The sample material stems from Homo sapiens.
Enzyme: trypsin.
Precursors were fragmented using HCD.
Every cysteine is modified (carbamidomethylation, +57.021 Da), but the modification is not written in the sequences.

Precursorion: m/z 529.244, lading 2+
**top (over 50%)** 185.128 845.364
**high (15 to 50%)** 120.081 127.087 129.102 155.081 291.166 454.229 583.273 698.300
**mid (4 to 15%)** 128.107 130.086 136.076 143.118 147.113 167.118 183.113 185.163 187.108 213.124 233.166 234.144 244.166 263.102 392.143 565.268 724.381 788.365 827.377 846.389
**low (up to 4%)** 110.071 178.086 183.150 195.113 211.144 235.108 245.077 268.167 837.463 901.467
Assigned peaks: 147.113 y1 +K, 234.144 y2 +S, 291.166 y3 +G, 454.229 y4 +Y, 583.273 y5 +E, 698.300 y6 +D, 845.364 y7 +F, 213.124 b2 +(+42.01)-GL, 129.102 y1-H2O, 130.086 y1-NH3, 195.113 b2-H2O, 185.128 a2, 235.108 internal FD-CO, 245.077 internal DE, 263.102 internal FD, 392.143 internal FDE, 120.081 Imm-F, 136.076 Imm-Y
Proposed peptide: (+42.01)-GLFDEYGSK (99%)
PTMs: acetylation on the N-terminus
Molecular formula: C48H68N10O17
Monoisotopic mass: 1056.4764 Da
Intensity explained: 74%
Cleavages seen: 7 of 8
Neutral mass: 1056.473 Da